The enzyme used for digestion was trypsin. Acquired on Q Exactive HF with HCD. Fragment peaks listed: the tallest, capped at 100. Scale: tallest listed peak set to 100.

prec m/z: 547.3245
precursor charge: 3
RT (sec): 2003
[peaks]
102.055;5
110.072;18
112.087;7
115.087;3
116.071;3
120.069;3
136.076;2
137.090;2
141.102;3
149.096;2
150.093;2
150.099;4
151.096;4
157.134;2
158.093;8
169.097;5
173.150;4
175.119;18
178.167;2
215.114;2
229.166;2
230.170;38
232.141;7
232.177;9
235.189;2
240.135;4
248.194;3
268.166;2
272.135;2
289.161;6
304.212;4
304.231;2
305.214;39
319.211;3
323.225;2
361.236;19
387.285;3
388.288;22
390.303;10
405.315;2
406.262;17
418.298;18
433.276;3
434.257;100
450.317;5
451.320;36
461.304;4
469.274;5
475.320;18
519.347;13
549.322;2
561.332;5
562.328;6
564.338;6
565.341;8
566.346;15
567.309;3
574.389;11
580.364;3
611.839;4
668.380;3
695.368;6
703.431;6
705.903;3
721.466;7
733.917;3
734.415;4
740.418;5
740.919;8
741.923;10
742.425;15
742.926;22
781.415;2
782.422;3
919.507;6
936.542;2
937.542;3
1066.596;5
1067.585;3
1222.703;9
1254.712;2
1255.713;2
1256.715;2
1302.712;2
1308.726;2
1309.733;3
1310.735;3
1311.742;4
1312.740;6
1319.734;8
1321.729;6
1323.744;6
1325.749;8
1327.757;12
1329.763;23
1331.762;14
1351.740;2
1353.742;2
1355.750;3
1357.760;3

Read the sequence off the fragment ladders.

At charge 3+, a precursor m/z of 547.3245 gives a neutral mass of 1638.952 Da.

Series: y; read from: C-terminus; start: water plus a proton (19.018):
y1 175.119: +156.101 = R
y2 232.141: +57.022 = G
y3 289.161: +57.020 = G
y4 721.466: +432.305 = K(+304.21)
y6 937.542: +216.076 = a gap that may be D + T, or E + S (this step gives no order)
MH+ minus the last y ion: 702.42 = a stretch of undetermined residues

b ladder from the N-terminus, baseline proton = 1.007:
b1 418.298: +417.291 = L/I with the terminal +304.21
b2 475.320: +57.022 = G
b3 574.389: +99.069 = V
b4 703.431: +129.042 = E
b6 919.507: +216.076 = a gap that may be D + T, or E + S (this step gives no order)

Sequence with mass gaps: (tmtpro)-LGVE<gap 216.076>K(tmtpro)GGR. L is written for L/I.

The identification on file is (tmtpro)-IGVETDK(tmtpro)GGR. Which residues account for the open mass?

216.076: TD, 216.075 by calculation
Calculated mass 1638.955 Da; observed 1638.952 Da.

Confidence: 0.99
Peaks accounted for: 305.214 is whole tag, 361.236 is y4(2+), 418.298 is b1, 475.320 is b2, 175.119 is y1, 574.389 is b3, 390.303 is a1, 158.093 is y1-NH3, 112.087 is immonium R-NH3, 721.466 is y4, 232.141 is y2, 703.431 is b4, 919.507 is b6, 289.161 is y3, 469.274 is y6(2+), 102.055 is immonium E, 611.839 is y9(2+), 937.542 is y6, 272.135 is y3-NH3, 215.114 is y2-NH3